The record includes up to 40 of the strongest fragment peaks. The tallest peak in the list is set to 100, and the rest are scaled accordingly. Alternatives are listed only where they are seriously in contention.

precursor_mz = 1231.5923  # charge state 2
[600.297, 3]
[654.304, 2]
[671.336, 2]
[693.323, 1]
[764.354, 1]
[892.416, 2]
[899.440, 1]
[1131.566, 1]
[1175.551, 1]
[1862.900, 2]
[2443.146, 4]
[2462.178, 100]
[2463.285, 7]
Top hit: ISGNLDAPEGGFDAILQATVC[Carbamidomethyl]GEK
Confidence: weak, 60%
Other candidates: anything else (weak, 40%)
Neutral mass: 2461.170 Da
Annotation: 693.323 [y6]; 764.354 [y7 +A]; 892.416 [y8 +Q]; 1862.900 [y18]; 600.297 [b6]; 671.336 [b7 +A]; 654.304 [b7-NH3]; 2462.178 [precursor]

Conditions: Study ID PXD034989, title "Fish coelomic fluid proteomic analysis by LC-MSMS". Proteins were digested with trypsin. Acquisition instrument: timsTOF Pro.